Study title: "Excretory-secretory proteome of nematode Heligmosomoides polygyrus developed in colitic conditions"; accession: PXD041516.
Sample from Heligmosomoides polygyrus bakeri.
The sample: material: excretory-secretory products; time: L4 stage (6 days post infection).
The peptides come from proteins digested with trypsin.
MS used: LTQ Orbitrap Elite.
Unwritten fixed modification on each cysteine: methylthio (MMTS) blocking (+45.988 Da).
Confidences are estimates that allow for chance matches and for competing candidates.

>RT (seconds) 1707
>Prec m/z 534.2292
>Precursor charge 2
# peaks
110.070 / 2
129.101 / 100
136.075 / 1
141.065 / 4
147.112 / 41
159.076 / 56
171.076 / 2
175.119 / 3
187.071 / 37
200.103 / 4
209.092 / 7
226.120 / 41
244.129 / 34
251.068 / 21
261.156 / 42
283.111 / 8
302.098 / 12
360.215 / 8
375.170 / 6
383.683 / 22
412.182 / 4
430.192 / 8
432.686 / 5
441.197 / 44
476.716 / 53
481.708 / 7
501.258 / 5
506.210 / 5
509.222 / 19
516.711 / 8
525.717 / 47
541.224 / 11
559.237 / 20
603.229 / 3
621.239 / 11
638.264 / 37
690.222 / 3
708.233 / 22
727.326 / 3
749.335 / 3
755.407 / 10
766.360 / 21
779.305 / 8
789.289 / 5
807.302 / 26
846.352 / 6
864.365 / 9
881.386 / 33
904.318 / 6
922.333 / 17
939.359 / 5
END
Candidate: DADKECVNK, 99%
Mods: only the fixed ones
Molecular formula: C41H70N12O17S2
Monoisotopic mass: 1066.4423 Da
Precursor mass error: +1.4 ppm
Explained intensity: 82%
Taxon: Heligmosomoides polygyrus
Assigned peaks: y1-H2O 129.10; a2 159.08; y8++ 476.72; prec-NH3++ 525.72; y7++ 441.20; y2 261.16; y1 147.11; b2 187.07; y5 638.26; y2-NH3 244.13; y7 881.39; b7 807.30; b6 708.23; y6++ 383.68; y6 766.36; b5 559.24; y4 509.22; b3 302.10; b5-H2O 541.22; y5-NH3 621.24; y7-NH3 864.37; a7 779.31; b4 430.19; y6-NH3++ 375.17; b8-NH3 904.32; y7-NH3++ 432.69; int(KECV) 506.21; b7-H2O 789.29; b4-H2O 412.18; b6-H2O 690.22; y6-NH3 749.34